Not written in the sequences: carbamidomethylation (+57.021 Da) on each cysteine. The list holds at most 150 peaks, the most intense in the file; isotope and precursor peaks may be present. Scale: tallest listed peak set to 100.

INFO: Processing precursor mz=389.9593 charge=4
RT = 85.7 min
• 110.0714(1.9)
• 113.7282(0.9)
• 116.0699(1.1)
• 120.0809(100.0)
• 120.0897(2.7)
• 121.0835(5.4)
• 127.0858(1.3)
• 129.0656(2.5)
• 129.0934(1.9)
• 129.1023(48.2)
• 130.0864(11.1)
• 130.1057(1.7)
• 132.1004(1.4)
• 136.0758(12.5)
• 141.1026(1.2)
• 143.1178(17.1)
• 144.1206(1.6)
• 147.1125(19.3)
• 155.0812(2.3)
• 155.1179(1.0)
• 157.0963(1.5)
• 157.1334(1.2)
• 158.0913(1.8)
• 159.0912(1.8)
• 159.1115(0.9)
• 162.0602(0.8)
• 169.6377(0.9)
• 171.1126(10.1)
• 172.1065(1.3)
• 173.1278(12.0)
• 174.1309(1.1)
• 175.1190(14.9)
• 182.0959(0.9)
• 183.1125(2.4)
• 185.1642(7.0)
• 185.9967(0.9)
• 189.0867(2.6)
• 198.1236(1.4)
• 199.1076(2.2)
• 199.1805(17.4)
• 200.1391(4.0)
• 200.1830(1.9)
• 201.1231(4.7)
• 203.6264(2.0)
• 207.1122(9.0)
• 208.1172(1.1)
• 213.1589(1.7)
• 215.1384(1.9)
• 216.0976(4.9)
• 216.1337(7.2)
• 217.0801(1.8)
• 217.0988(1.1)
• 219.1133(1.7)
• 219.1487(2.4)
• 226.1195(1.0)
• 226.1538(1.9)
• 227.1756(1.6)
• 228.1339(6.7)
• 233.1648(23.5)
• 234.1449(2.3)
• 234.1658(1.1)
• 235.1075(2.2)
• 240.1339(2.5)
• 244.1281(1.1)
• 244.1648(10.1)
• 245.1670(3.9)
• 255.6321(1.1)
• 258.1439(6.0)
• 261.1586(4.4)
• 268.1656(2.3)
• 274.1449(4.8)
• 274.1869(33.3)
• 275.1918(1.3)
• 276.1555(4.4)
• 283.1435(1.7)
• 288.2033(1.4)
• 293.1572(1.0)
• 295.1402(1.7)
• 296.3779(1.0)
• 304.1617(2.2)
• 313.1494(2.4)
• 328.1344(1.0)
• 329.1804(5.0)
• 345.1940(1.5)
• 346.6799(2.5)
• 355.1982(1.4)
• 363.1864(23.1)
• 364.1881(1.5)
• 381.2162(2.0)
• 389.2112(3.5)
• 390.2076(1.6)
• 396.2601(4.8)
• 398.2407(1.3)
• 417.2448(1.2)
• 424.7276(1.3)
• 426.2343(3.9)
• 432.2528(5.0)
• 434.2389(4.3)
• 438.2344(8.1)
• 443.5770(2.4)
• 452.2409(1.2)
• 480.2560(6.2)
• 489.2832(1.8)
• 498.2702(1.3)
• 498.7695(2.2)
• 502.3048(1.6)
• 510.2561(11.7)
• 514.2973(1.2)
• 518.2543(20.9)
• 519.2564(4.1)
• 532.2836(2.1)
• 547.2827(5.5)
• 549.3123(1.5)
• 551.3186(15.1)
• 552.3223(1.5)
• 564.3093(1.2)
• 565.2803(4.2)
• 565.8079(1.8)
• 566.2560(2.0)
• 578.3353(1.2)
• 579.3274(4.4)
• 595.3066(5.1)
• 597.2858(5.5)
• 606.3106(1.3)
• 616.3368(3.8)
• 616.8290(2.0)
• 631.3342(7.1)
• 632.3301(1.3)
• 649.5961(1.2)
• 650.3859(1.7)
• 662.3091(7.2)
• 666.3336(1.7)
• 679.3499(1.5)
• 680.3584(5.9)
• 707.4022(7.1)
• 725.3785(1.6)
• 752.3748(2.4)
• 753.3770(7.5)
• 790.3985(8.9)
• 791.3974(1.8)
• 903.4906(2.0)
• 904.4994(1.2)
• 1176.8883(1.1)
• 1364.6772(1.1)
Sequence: SKFAMKPGLSFSEK
Assignment confidence: 99%
Modifications: none | Calculated monoisotopic mass: 1555.8069 Da | Share of listed intensity explained: 37% | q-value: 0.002 | Measured neutral mass: 1555.808 Da
Fragment ions:
120.08,imm. F
121.08,imm. F iso1
129.10,y1-H2O+
130.09,y1-NH3+
130.11,y1-H2O+ iso1
147.11,y1+
182.10,y3++
198.12,b2-H2O+
199.11,b2-NH3+
216.13,b2+
255.63,y4++
258.14,y2-H2O+
268.17,int. PGL
276.16,y2+
283.14,b5++
345.19,b3-H2O+
346.68,y6-H2O++
355.20,int. PGLS
363.19,y3+
364.19,y3+ iso1
396.26,int. KPGL
434.24,b4+
510.26,y4+
565.28,b5+
597.29,y5+

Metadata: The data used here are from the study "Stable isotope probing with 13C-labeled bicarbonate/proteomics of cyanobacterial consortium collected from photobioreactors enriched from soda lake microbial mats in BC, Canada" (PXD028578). This sample is of Phormidium sp. OSCR origin. Conditions of this sample: material: cell pellet; treatment: 13C-bicarbonate (2% 13C); setting: stirred photobioreactor, 16:8 h light:dark. Digestion protease: trypsin. Note that the data were acquired on Q Exactive with HCD fragmentation.